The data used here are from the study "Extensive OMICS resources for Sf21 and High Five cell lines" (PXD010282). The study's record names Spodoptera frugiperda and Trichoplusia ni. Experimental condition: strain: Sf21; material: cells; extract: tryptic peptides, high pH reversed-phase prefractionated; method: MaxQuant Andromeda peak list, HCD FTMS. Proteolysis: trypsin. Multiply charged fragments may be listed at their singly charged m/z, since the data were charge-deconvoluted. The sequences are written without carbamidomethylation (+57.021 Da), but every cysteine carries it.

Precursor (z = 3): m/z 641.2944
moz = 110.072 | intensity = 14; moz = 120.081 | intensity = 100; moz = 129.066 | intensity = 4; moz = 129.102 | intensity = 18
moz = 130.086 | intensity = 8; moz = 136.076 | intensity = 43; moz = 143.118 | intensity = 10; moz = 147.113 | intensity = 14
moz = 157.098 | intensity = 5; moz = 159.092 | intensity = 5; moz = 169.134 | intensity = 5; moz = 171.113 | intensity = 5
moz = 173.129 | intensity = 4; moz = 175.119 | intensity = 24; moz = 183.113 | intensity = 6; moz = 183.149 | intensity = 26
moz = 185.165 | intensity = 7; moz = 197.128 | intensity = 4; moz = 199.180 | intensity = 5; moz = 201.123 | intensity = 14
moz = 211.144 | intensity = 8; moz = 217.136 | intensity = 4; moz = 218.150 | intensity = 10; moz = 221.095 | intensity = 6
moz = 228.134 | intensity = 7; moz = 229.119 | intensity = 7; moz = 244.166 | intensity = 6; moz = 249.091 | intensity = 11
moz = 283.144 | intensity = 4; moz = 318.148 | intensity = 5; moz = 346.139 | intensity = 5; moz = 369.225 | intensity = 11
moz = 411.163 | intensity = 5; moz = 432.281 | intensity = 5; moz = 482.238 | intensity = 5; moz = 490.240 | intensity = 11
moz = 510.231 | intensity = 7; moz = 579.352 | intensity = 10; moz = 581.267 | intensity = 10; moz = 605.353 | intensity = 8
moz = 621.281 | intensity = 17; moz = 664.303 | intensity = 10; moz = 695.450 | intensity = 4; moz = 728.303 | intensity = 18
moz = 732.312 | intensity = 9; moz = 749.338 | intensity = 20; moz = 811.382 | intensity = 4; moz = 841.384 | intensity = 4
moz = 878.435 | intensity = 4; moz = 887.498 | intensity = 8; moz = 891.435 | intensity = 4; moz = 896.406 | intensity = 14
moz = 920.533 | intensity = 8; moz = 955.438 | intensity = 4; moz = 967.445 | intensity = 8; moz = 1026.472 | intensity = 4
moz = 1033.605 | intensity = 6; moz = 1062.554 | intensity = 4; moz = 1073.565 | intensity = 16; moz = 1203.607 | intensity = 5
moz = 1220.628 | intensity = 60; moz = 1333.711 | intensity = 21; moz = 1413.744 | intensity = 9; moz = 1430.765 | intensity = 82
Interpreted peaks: y1 +R = 175.119; y3 +WE = 490.240; y4 +M = 621.281; y5 +Q = 749.338; y6 +F = 896.406; y7 +A = 967.445; b4 = 411.163; b5 +V = 510.231; b6 +A = 581.267; b7 +M(+15.99) = 728.303; b8 +L = 841.384; b9 +N = 955.438; b10 +A = 1026.472; y5-NH3 = 732.312; b7-CH4SO = 664.303; b9-CH4SO = 891.435; a5 = 482.238; internal VAM(+15.99) = 318.148; imm(H) = 110.072; imm(F) = 120.081; imm(W) = 159.092
Interpretation: ASDHVAM(+15.99)LNAFQMWER
Assignment confidence: high, 99%
Lower-ranked matches: -
Modified residues: oxidation on M7 | Formula: C83H124N24O25S2 | Calculated mass: 1920.8611 Da | Precursor mass error: +0.1 ppm | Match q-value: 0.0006 | Precursor neutral mass: 1920.861 Da